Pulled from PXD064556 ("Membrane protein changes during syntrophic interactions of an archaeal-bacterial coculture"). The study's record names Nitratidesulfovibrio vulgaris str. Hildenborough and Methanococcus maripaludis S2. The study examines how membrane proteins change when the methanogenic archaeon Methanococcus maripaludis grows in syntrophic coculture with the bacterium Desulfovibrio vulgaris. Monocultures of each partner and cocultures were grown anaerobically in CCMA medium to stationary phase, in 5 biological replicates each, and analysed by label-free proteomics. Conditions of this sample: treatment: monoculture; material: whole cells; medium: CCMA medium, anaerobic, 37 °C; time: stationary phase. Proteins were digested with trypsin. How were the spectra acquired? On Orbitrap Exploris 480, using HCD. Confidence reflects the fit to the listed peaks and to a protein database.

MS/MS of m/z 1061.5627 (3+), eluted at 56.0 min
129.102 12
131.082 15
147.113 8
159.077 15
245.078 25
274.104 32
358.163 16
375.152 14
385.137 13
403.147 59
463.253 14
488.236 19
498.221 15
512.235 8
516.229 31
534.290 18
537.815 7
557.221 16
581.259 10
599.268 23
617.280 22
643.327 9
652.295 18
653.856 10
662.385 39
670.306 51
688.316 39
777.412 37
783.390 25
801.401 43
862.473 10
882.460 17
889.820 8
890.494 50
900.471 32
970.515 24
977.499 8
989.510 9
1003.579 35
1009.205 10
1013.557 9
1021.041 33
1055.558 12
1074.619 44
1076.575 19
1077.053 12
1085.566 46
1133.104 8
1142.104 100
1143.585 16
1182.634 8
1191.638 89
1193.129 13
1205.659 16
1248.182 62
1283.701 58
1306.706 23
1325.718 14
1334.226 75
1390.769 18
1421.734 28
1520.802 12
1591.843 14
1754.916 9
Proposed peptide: SADELTALVLETGKYAVDTMALLDKANTTK
Confidence: 99%
Other contenders: -
Formula: C138H232N34O49S; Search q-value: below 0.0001; Protein: Hydroxylamine reductase (hcp, Q6LZA9); Location: 189-218; Taxon: Methanococcus maripaludis; Precursor neutral mass: 3181.666 Da; Order taken from the database: S1-A2, G13-K14, Y15-A16, N27-T29
Labelled peaks: 147.11 (y1) | 463.25 (y4) | 534.29 (y5) | 662.39 (y6) | 777.41 (y7) | 890.49 (y8) | 1003.58 (y9) | 1074.62 (y10) | 537.82 (y10^2) | 1205.66 (y11) | 1306.71 (y12) | 653.86 (y12^2) | 1421.73 (y13) | 1520.80 (y14) | 1754.92 (y16) | 970.52 (y18^2) | 1021.04 (y19^2) | 1085.57 (y20^2) | 1142.10 (y21^2) | 1191.64 (y22^2) | 1248.18 (y23^2) | 1283.70 (y24^2) | 1334.23 (y25^2) | 1390.77 (y26^2) | 159.08 (b2) | 274.10 (b3) | 403.15 (b4) | 516.23 (b5) | 617.28 (b6) | 688.32 (b7) | 801.40 (b8) | 900.47 (b9) | 1013.56 (b10) | 989.51 (b19^2) | 129.10 (y1-H2O) | 1077.05 (y20-NH3^2) | 1133.10 (y21-H2O^2) | 1182.63 (y22-H2O^2) | 1325.72 (y25-NH3^2) | 385.14 (b4-H2O) | 498.22 (b5-H2O) | 599.27 (b6-H2O) | 670.31 (b7-H2O) | 783.39 (b8-H2O) | 882.46 (b9-H2O) | 131.08 (a2) | 375.15 (a4) | 488.24 (a5) | 1055.56 (precursor-H2O^3) | 1591.84 (precursor^2) | 245.08 (int. DE) | 358.16 (int. DEL)